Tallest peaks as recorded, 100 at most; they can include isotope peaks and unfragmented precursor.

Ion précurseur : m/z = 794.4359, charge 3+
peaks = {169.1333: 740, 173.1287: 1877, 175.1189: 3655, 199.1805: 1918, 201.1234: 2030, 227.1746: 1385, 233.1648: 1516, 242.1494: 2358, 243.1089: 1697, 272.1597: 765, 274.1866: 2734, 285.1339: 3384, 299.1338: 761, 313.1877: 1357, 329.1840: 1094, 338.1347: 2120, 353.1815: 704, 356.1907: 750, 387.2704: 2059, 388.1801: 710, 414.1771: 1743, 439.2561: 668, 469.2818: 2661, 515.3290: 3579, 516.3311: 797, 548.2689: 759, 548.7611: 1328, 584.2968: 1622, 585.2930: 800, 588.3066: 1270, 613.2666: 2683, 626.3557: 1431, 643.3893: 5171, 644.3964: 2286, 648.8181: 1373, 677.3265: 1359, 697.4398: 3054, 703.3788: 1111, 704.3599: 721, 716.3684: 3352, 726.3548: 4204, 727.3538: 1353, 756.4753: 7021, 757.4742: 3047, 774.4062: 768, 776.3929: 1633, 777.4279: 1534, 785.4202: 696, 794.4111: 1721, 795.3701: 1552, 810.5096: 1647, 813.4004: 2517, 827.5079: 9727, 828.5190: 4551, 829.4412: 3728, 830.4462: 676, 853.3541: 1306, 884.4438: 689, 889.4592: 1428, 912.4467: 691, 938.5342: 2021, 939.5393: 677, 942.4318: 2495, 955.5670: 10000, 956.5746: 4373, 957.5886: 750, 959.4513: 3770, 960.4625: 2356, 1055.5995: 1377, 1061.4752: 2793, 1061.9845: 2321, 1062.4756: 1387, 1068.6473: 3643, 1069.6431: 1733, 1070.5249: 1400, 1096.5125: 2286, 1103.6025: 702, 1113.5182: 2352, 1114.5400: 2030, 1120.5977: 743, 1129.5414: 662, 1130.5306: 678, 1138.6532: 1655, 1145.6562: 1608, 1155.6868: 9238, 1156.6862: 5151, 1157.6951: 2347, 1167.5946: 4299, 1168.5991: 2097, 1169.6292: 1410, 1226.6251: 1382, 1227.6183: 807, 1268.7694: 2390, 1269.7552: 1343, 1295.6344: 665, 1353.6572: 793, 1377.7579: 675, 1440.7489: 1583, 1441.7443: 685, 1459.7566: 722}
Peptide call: FHEAQLSEK(carb)ISLQAIQQLVR [0.99]
Mods: carbamylation on K9 | Calculated mass: 2380.2863 Da | Bonds covered: 17 of 19 | Species: Homo sapiens
Fragment matches: y8 955.5670 | y7 827.5079 | y10 1155.6868 | y6 756.4753 | y5 643.3893 | y10 M+1 1156.6862 | y8 M+1 956.5746 | b6 726.3548 | y1 175.1189 | y9 1068.6473 | y4 515.3290 | b2 285.1339 | y6 M+1 757.4742 | y2 274.1866 | b5 613.2666 | b8 942.4318 | y11 1268.7694 | int QL 242.1494 | b9 1113.5182 | y10 M+2 1157.6951 | y5 M+1 644.3964 | b9-NH3 1096.5125 | y3 387.2704 | int LS 201.1234 | y8-NH3 938.5342 | int LS-CO 173.1287 | b3 414.1771 | y9 M+1 1069.6431 | b4++ 243.1089 | y10-NH3 1138.6532 | y5-NH3 626.3557 | b10 1226.6251 | b11-NH3++ 648.8181 | int AQL 313.1877 | b6 M+1 727.3538 | b9-NH3++ 548.7611 | int QLS 329.1840 | b10 M+1 1227.6183 | y4 M+1 516.3311 | b9-H2O++ 548.2689 | int SEK(carb) 388.1801 | y8-NH3 M+1 939.5393 | b11-H2O 1295.6344

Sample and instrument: Derived from Homo sapiens. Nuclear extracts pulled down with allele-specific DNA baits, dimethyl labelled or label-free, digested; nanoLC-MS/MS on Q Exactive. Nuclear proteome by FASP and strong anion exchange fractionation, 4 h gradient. Conditions of this sample: strain: LoVo. The digestion used trypsin. The technique used to fragment the peptides was HCD.